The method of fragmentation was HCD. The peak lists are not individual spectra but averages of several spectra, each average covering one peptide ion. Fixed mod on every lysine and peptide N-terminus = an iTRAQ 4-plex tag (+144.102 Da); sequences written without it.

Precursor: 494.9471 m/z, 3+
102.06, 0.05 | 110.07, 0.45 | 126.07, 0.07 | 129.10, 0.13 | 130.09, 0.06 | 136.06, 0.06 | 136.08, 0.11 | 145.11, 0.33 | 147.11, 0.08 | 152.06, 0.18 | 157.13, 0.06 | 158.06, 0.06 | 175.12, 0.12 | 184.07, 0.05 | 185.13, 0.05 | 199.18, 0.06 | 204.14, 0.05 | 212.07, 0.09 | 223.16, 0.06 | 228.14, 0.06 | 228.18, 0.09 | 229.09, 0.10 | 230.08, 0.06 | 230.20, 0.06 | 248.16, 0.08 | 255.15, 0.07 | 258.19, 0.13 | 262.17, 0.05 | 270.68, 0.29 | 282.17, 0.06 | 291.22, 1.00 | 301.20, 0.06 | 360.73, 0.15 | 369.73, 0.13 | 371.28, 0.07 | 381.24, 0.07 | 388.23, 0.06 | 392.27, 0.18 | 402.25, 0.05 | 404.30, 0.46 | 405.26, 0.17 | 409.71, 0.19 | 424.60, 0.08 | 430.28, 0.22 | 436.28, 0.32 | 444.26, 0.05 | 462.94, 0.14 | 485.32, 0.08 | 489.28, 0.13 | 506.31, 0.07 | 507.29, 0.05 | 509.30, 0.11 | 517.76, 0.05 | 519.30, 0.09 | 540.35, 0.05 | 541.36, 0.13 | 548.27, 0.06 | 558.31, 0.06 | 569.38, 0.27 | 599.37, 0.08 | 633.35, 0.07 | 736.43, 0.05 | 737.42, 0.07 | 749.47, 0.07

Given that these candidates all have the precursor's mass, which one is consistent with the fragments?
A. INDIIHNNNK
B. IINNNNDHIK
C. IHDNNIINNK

Option B, IINNNNDHIK.

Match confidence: 99%
Peak assignments:
- 110.07: immonium H
- 145.11: intact tag
- 230.20: a1
- 258.19: b1
- 291.22: y1
- 371.28: b2
- 404.30: y2
- 485.32: b3
- 489.28: parent-NH3+++
- 541.36: y3
- 548.27: y8-NH3++
- 599.37: b4